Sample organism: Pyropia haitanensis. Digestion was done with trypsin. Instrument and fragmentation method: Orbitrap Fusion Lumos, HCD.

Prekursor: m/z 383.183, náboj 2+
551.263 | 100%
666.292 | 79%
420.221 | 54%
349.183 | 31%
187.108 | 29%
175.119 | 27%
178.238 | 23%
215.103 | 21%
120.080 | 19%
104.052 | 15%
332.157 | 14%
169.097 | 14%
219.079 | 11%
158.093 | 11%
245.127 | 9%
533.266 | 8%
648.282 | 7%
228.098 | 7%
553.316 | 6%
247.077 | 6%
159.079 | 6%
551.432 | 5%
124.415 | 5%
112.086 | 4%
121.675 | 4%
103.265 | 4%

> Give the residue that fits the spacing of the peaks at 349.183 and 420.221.
It works out to 71.038, which fits alanine (A) (residue mass 71.037).

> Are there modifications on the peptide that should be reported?
No modification to report.

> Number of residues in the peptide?
7 amino acid residues.

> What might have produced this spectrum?
VDMASSR
Probability: 99%

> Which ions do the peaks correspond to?
551.263 y5
666.292 y6
420.221 y4
349.183 y3
187.108 a2
175.119 y1
215.103 b2
104.052 Imm-M
332.157 y3-NH3
219.079 internal-DM-CO
158.093 y1-NH3
245.127 y2-NH3
648.282 y6-H2O
247.077 internal-DM
112.086 Imm-R-NH3

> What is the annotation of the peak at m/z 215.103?
The ion at m/z 215.103 is b2, corresponding to the first 2 residues (VD), charge 1+.

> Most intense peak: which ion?
Peak m/z 551.263 -> y5: the last 5 residues (MASSR), charge 1+.

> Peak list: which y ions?
y1, y3, y4, y5 and y6.